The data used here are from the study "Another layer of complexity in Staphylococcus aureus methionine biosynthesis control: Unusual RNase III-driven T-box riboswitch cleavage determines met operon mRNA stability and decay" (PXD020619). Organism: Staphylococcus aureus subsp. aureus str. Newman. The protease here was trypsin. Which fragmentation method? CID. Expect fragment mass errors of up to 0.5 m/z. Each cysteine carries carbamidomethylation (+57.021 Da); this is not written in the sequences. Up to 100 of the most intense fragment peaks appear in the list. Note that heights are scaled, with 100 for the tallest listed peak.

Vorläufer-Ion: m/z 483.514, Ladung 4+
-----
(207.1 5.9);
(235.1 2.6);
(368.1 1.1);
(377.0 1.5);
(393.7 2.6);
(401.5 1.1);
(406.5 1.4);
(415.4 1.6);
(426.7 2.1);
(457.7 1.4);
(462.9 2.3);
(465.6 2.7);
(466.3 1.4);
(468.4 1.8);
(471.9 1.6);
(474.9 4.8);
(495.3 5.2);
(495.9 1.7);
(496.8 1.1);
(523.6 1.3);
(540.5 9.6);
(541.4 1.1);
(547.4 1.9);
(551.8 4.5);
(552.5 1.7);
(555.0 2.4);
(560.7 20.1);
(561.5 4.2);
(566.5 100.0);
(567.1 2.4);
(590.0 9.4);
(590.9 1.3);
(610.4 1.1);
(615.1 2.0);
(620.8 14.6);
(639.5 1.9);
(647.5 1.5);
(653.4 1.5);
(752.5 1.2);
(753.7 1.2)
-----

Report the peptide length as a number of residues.
19 residues in total.

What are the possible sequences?
* AYGAHNNTLGATLAGEVK(+8)K(+8): 99%

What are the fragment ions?
a2 = 207.1; b2 = 235.1; b9-H2O++ = 462.9; y10++ = 495.3; y11++ = 551.8; y17-H2O+++ or y17-NH3+++ = 560.7; y17+++ = 566.5; y18+++ = 620.8

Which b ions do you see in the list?
b2.

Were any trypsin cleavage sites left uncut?
There are none.

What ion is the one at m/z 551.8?
You are looking at y11++ at m/z 551.8, which corresponds to the last 11 residues (LGATLAGEVKK), charge 2+.

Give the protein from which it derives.
Oligopeptidase F (NWMN_0870, A0A0H3KBV6), residues 226 to 244.